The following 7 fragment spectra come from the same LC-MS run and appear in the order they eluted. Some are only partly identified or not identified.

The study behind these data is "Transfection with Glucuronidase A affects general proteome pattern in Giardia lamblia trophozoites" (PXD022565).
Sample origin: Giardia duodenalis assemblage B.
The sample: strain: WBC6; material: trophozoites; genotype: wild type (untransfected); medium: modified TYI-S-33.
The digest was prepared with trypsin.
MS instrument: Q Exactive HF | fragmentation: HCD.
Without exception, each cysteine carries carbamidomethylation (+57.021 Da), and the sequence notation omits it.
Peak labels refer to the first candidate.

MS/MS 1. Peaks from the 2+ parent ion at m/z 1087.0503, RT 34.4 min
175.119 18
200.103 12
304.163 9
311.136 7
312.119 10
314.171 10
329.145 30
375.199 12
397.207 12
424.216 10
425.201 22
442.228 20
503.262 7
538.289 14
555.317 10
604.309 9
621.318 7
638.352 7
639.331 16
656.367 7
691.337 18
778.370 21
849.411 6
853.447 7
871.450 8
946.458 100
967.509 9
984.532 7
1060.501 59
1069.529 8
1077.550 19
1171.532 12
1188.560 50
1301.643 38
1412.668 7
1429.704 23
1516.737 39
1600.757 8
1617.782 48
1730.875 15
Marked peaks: {"y9": 946.458, "y10": 1060.501, "y11": 1188.560, "y15": 1617.782, "y14": 1516.737, "y12": 1301.643, "b3": 329.145, "y13": 1429.704, "b4-17": 425.201, "y7": 778.370, "b4": 442.228, "p-18(2+)": 1077.550, "y6": 691.337, "y1": 175.119, "b6-17": 639.331, "y16": 1730.875, "b5-17": 538.289, "b2": 200.103, "y3": 375.199, "y11-17": 1171.532, "b4-18": 424.216, "b3-17": 312.119, "int(AEL)": 314.171, "b5": 555.317, "b9-17": 967.509, "y5": 604.309, "y2": 304.163, "b8": 871.450, "y15-17": 1600.757, "b6-18": 638.352, "b8-18": 853.447, "b6": 656.367, "b3-18": 311.136, "b9": 984.532, "y13-17": 1412.668, "y4": 503.262, "y8": 849.411}
Potential peptides:
#1 QAELLTSQLQNPASSTQAER selected as M+1: 99%
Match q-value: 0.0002
Precursor neutral mass: 2172.086 Da (M+1 peak)

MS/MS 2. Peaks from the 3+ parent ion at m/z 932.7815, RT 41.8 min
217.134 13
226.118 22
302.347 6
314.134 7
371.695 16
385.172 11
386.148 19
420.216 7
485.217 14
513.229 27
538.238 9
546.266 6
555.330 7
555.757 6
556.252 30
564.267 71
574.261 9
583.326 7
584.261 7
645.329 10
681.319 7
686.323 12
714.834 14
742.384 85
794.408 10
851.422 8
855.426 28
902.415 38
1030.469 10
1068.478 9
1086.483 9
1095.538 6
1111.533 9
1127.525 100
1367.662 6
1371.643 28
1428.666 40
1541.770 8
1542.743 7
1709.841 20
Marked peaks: {"y10": 1127.525, "y7": 742.384, "y10(2+)": 564.267, "y13": 1428.666, "y8": 902.415, "b6-18": 556.252, "y16(2+)": 855.426, "y12": 1371.643, "int(PSEAQ)": 513.229, "int(QP)": 226.118, "y16": 1709.841, "int(PQC)": 386.148, "y7(2+)": 371.695, "y13(2+)": 714.834, "b5-18": 485.217, "y12(2+)": 686.323, "int(APSE)": 385.172, "y6": 645.329, "y9": 1030.469, "b6": 574.261, "y21(2+)": 1111.533, "b11": 1086.483, "b11-18": 1068.478, "y4": 420.216, "int(PSE)": 314.134, "int(PALGPF)": 583.326, "a6": 546.266, "y10-17(2+)": 555.757, "b14": 1367.662}
Potential peptides:
#1 GSATWAPSEAQPALGPFPQCPPQSSAR selected as M+1: 90%
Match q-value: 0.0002
Precursor neutral mass: 2795.323 Da (M+1 peak)

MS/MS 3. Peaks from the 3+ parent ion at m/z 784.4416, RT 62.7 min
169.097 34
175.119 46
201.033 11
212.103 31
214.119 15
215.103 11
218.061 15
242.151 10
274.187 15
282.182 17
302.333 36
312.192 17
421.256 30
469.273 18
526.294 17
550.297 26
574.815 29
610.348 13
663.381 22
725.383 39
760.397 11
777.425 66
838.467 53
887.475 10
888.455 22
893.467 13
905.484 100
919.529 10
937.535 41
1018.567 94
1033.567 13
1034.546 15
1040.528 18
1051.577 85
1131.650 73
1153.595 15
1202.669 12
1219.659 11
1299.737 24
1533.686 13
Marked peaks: {"y7": 905.484, "y8": 1018.567, "b10": 1051.577, "y9": 1131.650, "y6": 777.425, "b8": 838.467, "y1": 175.119, "b9": 937.535, "b7": 725.383, "int(PA)": 169.097, "int(NP)": 212.103, "y3": 421.256, "y4": 550.297, "y11": 1299.737, "y7-17": 888.455, "y5": 663.381, "int(LIQN)": 469.273, "int(PAL)": 282.182, "b3": 312.192, "int(VN)": 214.119, "y2": 274.187, "b10-17": 1034.546, "b10-18": 1033.567, "b12": 1219.659, "y6-17": 760.397, "y7-18": 887.475, "b9-18": 919.529, "int(IQ)": 242.151}
Potential peptides:
#1 TPILGQDLVNPALIQNLEFVR selected as M+1: 98%
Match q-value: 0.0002
Precursor neutral mass: 2350.303 Da (M+1 peak)

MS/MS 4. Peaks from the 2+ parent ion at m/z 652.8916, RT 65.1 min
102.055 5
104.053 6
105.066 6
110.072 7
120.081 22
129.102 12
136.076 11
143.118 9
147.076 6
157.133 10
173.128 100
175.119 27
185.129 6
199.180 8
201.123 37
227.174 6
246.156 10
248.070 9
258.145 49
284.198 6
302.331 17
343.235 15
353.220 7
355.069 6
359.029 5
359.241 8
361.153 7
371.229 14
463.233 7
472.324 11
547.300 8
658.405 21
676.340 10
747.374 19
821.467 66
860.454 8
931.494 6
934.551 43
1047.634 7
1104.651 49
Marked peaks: {"a2": 173.128, "y6": 821.467, "y9": 1104.651, "b3": 258.145, "y7": 934.551, "b2": 201.123, "y1": 175.119, "y5": 658.405, "a4": 343.235, "b4": 371.229, "y4": 472.324, "Imm-Y": 136.076, "y2": 246.156, "int(LA-28)": 157.133, "int(LI-28)": 199.180, "y3": 359.241, "int(IYW)": 463.233, "b4-18": 353.220, "y8": 1047.634, "int(LA)": 185.129, "int(IGL)": 284.198, "int(LI)": 227.174}
Potential peptides:
#1 SIGLIYWLLAR: 99%
Precursor error: +2.6 ppm
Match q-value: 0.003
Precursor neutral mass: 1303.769 Da
Cleavage: one end was not made by the enzyme

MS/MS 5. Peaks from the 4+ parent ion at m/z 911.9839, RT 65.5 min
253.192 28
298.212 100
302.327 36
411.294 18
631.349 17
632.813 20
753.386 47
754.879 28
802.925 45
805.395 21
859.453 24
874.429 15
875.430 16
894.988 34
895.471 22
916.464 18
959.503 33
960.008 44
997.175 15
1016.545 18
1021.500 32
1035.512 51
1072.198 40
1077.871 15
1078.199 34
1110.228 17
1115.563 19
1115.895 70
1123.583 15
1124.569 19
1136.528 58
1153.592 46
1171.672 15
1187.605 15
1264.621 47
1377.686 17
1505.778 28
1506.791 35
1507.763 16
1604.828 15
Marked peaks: {"b3": 298.212, "y30(3+) iso1": 1115.895, "y10": 1136.528, "y14(2+)": 753.386, "y11": 1264.621, "y15(2+)": 802.925, "y18(2+) iso1": 960.008, "y14 iso1": 1506.791, "y29(3+) iso1": 1078.199, "y17(2+)": 894.988, "y18(2+)": 959.503, "y9": 1021.500, "y14": 1505.778, "y16(2+)": 859.453, "y11(2+)": 632.813, "y30(3+)": 1115.563, "b21-17(2+)": 1124.569, "b4": 411.294, "y6": 631.349, "y12": 1377.686, "y8 iso1": 875.430, "y8": 874.429, "y22(2+)": 1187.605, "y29(3+)": 1077.871, "y21(2+)": 1123.583, "y15": 1604.828}
Potential peptides:
#1 IALLQDEIDEKQNTIEALVGAIKDFNEANASLR selected as M+3: 90%
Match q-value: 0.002
Precursor neutral mass: 3643.906 Da (M+3 peak)

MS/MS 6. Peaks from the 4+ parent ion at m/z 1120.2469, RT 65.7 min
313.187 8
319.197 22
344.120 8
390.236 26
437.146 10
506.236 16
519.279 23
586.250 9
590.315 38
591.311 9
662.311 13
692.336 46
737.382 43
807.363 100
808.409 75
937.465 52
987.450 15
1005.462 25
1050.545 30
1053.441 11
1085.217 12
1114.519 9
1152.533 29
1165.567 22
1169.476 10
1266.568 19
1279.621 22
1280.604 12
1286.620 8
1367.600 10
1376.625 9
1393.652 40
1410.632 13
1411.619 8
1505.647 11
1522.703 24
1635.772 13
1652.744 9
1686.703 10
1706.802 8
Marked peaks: {"b7": 807.363, "y8": 808.409, "y9": 937.465, "b6": 692.336, "y7": 737.382, "y13": 1393.652, "y6": 590.315, "y10": 1050.545, "b10": 1152.533, "y4": 390.236, "b9": 1005.462, "y14": 1522.703, "y5": 519.279, "y3": 319.197, "y12": 1279.621, "y11": 1165.567, "b11": 1266.568, "b4": 506.236, "b9-18": 987.450, "b13": 1410.632, "b12(2+)": 662.311, "y15": 1635.772, "b18-17(2+)": 1053.441, "int(FEC)": 437.146, "b20-17(2+)": 1169.476, "y13-17": 1376.625, "int(NND)": 344.120, "y16": 1706.802}
Potential peptides:
#1 DRYASVDPTFNGSFECEFMTQASEALENNDLEAFAEATAK selected as M+2: 95%
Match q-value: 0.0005
Precursor neutral mass: 4476.958 Da (M+2 peak)

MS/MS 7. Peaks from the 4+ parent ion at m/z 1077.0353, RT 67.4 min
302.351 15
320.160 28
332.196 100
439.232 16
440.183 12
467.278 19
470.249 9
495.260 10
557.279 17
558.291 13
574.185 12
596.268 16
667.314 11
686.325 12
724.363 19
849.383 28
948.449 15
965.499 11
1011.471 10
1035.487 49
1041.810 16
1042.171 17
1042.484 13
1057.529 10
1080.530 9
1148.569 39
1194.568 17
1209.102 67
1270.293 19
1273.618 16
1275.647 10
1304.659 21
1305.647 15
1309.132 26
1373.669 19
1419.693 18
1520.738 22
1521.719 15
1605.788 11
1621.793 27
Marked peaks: {"b3": 332.196, "y9": 1035.487, "y10": 1148.569, "y7": 849.383, "y15": 1621.793, "y14": 1520.738, "y12": 1304.659, "y13": 1419.693, "y5": 557.279, "y8": 948.449, "b12-18": 1305.647, "y6": 686.325, "b4": 495.260, "b23-18(2+)": 1275.647, "y4": 470.249}
Potential peptides:
#1 LFAYPTTGNQVMHLQFLGDSLFSITTDGVISVYESHTGR selected as M+3: 60%
#2 LFAYPTTGN[Deamidated]QVMHLQFLGDSLFSITTDGVISVYESHTGR selected as M+2: 15%
#3 LFAYPTTGNQVMHLQ[Deamidated]FLGDSLFSITTDGVISVYESHTGR selected as M+2: 10%
Either deamidation, or the instrument picked a heavier isotope.
Precursor neutral mass: 4304.112 Da (M+3 peak)